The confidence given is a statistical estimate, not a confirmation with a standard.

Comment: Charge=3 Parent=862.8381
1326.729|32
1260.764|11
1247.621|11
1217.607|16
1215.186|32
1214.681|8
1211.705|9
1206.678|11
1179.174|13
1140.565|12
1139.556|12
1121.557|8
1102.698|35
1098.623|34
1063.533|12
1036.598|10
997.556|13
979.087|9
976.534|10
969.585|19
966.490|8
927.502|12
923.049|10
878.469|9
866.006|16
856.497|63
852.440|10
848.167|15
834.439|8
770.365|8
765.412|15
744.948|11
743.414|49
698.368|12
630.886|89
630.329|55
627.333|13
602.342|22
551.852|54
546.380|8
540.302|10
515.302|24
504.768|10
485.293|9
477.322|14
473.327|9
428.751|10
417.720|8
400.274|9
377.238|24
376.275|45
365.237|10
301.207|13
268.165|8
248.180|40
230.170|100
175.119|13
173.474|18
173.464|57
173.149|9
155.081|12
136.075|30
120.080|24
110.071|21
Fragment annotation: nothing assigned
Best match: no confident match

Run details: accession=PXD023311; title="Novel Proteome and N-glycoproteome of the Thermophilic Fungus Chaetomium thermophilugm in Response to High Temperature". The origin of the sample is Thermochaetoides thermophila. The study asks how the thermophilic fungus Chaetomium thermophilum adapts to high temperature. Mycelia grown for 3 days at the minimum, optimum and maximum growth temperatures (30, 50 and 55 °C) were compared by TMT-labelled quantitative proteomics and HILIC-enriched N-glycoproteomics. The sample: strain: CGMCC 3.17990; material: mycelium; medium: CCM medium; time: 3 days growth; temperature: 30, 50 and 55 °C mixed in one TMT set; fraction: 17. Proteins were digested with trypsin. These are HCD spectra acquired on Q Exactive Plus.